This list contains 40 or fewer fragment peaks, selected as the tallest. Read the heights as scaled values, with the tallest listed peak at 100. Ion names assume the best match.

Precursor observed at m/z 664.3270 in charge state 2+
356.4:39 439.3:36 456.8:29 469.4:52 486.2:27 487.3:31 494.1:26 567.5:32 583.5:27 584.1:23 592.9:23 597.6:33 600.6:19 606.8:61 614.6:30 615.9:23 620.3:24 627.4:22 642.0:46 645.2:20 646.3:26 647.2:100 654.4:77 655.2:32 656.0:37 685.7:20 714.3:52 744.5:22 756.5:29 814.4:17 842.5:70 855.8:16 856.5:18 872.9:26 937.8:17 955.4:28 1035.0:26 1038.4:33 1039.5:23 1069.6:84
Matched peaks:
- 439.3: y3
- 486.2: b4
- 567.5: y4
- 655.2: p-H2O^2
- 714.3: y5
- 744.5: b6-NH3
- 842.5: y6
- 955.4: y7
- 1069.6: y8
Match: [Carbamidomethyl]-NSNIQFQYTR
Estimated probability: 35%
Next best: something else (65%)

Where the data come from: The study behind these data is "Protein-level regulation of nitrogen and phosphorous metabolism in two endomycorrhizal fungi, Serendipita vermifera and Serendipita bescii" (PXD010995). The sample was obtained from Serendipita vermifera MAFF 305830. Experimental condition: method: 2D LC-MS/MS, LTQ Orbitrap. Protein digestion was performed with trypsin. Fragment masses are of low resolution, good to about 0.5 m/z.